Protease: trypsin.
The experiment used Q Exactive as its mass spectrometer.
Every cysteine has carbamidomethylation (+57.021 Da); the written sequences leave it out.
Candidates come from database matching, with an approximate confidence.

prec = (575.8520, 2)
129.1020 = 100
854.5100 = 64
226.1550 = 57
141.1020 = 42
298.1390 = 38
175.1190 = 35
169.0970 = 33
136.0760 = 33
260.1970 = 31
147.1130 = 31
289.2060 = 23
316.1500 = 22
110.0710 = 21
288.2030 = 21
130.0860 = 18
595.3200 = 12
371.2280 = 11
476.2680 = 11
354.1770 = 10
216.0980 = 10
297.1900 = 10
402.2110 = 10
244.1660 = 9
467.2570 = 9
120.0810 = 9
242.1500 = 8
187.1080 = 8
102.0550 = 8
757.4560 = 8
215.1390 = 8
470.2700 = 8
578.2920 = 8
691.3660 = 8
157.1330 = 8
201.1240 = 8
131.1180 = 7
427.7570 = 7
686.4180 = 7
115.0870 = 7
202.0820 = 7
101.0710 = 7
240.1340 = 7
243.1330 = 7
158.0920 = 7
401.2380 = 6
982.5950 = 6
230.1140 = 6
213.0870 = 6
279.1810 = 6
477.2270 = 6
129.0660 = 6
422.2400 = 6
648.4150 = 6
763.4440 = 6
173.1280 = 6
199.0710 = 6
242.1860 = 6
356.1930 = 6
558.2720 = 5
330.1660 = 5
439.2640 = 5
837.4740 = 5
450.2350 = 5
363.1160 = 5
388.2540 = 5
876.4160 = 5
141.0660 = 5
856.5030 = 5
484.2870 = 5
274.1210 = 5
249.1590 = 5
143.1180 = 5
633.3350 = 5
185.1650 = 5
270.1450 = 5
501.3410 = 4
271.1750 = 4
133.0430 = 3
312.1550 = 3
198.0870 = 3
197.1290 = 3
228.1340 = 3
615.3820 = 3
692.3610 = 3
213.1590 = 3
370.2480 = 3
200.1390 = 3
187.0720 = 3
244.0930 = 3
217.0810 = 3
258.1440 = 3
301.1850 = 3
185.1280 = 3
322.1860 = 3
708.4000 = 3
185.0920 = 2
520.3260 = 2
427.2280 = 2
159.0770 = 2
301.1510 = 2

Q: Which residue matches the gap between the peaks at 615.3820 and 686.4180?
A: The residue mass of alanine (A) is 71.0371, which matches the gap of 71.0360.

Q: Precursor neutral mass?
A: Neutral mass: 1149.689 Da; formula: (m/z − 1.00728) × 2.

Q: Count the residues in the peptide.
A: Number of residues: 11.

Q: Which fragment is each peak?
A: y1 147.11, y2 260.20, y3 388.25, y4 501.34, y5 615.38, y6 686.42, y7 757.46, y8 854.51, y8^2+ 427.76, y9 982.60, b2 169.10, b3 297.19, b8 763.44, y1-H2O 129.10, y1-NH3 130.09, y2-H2O 242.19, y3-NH3 371.23, y8-NH3 837.47, b3-H2O 279.18, b7-NH3 633.34, a2 141.10, internal PAA 240.13, internal PAAN 354.18, internal NLQ 356.19, internal ANLQ 427.23, internal PAANLQ 595.32, Q immonium 101.07

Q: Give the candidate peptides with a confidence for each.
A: APKPAANLQIK
Probability correct: 0.99

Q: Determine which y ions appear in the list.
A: y1, y2, y3, y4, y5, y6, y7, y8 and y9.

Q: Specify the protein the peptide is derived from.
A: Histidine--tRNA ligase, mitochondrial (NCU06914, Q7S3D9), residues 78 to 88.

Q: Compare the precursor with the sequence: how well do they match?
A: Since the calculated m/z is 575.8508, the error works out to +2.1 ppm.

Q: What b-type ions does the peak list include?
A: b2, b3 and b8.